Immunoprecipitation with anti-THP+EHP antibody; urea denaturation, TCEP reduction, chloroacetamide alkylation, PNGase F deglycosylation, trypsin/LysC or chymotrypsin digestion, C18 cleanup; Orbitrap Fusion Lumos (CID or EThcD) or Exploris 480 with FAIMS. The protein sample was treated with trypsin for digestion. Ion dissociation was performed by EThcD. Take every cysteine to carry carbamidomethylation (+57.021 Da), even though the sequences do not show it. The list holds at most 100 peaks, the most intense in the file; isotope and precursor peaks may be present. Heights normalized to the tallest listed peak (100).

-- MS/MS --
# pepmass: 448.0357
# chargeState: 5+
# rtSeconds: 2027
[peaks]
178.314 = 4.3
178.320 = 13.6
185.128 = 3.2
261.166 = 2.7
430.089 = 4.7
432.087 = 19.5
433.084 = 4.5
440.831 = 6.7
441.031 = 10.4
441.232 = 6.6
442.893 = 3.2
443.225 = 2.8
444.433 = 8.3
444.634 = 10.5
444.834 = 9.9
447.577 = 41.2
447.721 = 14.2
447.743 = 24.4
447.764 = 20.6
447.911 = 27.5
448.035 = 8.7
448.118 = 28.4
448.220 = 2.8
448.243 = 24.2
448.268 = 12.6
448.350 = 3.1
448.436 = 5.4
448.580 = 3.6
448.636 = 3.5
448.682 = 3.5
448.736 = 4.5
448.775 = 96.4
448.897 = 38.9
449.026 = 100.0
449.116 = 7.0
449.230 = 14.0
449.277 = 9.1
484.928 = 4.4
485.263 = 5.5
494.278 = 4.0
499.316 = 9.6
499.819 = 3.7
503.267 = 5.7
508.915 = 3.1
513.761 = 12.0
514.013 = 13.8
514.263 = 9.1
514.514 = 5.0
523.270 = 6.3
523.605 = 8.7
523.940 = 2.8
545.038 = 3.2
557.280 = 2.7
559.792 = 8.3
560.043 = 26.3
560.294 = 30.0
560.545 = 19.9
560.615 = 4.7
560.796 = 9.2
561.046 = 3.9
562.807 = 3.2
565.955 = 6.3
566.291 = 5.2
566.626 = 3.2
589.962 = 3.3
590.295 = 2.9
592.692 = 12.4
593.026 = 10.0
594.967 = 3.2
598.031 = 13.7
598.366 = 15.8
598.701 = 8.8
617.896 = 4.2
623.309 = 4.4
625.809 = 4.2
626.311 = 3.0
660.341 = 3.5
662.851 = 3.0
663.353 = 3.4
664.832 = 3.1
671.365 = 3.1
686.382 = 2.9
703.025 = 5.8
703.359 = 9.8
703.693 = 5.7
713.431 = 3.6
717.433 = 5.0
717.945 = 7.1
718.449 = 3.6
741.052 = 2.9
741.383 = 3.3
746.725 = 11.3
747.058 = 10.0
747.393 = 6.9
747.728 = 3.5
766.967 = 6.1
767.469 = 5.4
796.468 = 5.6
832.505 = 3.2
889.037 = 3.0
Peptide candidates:
* LAPATSQDPGTGHHHLLIDQK, 99%
Modifications: none
Monoisotopic mass: 2235.1396 Da
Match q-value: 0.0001
Neutral mass: 2235.142 Da
Identified fragments:
- 444.63: precursor-NH3^5
- 444.83: precursor-NH3^5 M+1
- 703.36: c(20)^3 M+1
- 523.61: y(14)^3 M+1
- 448.04: precursor^5
- 444.43: precursor-H2O^5
- 559.79: precursor^4
- 565.96: y(15)^3
- 523.27: y(14)^3
- 703.03: c(20)^3
- 703.69: c(20)^3 M+2
- 485.26: y(13)^3 M+1
- 566.29: y(15)^3 M+1
- 623.31: z(17)^3
- 484.93: y(13)^3
- 625.81: c(13)^2
- 494.28: z(8)^2
- 713.43: z(6)
- 660.34: c(19)^3
- 594.97: y(16)^3
- 566.63: y(15)^3 M+2
- 562.81: z(9)^2
- 185.13: b(2)
- 508.92: c(15)^3
- 626.31: c(13)^2 M+1
- 686.38: c(7)
- 523.94: y(14)^3 M+2